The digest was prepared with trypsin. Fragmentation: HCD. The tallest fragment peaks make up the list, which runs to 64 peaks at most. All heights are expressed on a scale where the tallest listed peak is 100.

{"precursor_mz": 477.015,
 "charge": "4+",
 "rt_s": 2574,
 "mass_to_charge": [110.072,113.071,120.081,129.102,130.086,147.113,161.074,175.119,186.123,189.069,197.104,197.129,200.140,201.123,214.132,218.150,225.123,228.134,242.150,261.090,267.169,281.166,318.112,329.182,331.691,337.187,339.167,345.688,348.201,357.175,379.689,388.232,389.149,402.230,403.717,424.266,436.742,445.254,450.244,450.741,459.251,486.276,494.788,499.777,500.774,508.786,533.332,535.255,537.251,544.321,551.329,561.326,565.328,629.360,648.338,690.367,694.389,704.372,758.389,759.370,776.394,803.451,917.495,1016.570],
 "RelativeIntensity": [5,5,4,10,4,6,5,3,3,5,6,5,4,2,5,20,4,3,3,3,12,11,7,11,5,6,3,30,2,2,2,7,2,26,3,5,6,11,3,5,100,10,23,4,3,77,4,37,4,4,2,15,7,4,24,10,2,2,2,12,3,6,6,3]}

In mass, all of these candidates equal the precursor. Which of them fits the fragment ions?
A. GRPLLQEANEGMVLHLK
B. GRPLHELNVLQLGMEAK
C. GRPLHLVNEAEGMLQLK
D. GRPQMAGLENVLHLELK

B
b and y ions matched to peaks: 3 for A, 19 for B, 7 for C and 2 for D.

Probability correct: 99%
Fragment matches:
b8++ 459.251
b9++ 508.786
y5 535.255
b6++ 345.688
b7++ 402.230
y6 648.338
y2 218.150
b5 561.326
y7-NH3 759.370
y3-H2O 329.182
b5++ 281.166
b6 690.367
y1-H2O 129.102
b10++ 565.328
GME internal 318.112
b8 917.495
y1 147.113
b2-NH3 197.104
b7 803.451
b2 214.132
b4 424.266
H immonium 110.072
b8-NH3++ 450.741
GM internal 189.069
GM-CO internal 161.074
b9-H2O++ 499.777
y2-H2O 200.140
y1-NH3 130.086
a5 533.332
b11++ 629.360
LN internal 228.134
ELN-H2O internal 339.167
ME internal 261.090
LQ internal 242.150
b8-H2O++ 450.244
y7 776.394
b9 1016.570
PLHELN internal 704.372
GMEA internal 389.149
y7-H2O 758.389
ELN internal 357.175
y2-NH3 201.123
PLH internal 348.201